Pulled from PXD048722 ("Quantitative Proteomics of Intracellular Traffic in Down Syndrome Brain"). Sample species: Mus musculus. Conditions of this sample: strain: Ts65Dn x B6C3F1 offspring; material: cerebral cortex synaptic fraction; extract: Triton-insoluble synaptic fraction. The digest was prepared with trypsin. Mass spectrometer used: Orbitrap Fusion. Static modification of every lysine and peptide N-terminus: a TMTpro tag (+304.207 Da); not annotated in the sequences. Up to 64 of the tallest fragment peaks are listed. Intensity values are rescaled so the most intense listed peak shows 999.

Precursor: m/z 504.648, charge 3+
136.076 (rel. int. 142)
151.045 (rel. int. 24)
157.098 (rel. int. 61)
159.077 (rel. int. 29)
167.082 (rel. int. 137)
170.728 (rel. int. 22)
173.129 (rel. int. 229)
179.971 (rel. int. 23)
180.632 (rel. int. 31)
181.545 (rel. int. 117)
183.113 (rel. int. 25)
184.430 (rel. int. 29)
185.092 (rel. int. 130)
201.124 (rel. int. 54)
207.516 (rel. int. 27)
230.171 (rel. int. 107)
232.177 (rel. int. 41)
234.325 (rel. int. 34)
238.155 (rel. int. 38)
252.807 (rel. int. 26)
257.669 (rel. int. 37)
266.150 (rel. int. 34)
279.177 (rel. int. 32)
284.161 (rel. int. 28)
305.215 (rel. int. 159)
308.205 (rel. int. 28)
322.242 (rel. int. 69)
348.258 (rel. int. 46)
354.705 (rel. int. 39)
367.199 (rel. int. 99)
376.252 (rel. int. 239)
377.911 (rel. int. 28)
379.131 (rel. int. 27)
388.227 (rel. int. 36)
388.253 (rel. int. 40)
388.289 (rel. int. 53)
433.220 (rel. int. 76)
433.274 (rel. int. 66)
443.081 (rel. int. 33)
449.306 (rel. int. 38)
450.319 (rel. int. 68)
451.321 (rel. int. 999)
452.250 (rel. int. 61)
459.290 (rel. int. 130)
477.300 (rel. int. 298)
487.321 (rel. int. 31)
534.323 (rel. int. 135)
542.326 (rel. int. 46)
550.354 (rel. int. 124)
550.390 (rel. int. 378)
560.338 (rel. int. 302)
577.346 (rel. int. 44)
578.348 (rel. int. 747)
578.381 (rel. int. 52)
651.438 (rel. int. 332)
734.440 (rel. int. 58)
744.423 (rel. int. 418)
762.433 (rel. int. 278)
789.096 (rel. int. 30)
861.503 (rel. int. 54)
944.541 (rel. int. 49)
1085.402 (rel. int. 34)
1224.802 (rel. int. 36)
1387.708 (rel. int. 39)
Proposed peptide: ATTPSVTVK
Chance of being right: 99%
Modified residues: only the fixed ones; Share of listed intensity explained: 74%; Bonds covered: 7 of 8; Protein match: E3 ubiquitin-protein ligase HECW1 (Hecw1, Q8K4P8); Residues: 172-180; Protein's organism: Mus musculus; Residues whose order the peaks leave open: P4-S5
Peak assignments:
- 157.10: PS-CO internal
- 167.08: PS-H2O internal
- 173.13: VT-CO internal
- 183.11: VT-H2O internal
- 185.09: PS internal
- 201.12: VT internal
- 266.15: PSV-H2O internal
- 284.16: PSV internal
- 305.22: cleaved tag
- 348.26: a1
- 376.25: b1
- 449.31: a2
- 451.32: y1
- 459.29: b2-H2O
- 477.30: b2
- 550.35: a3
- 550.39: y2
- 560.34: b3-H2O
- 578.35: b3
- 651.44: y3
- 734.44: a5
- 744.42: b5-H2O
- 762.43: b5
- 861.50: b6
- 944.54: b7-H2O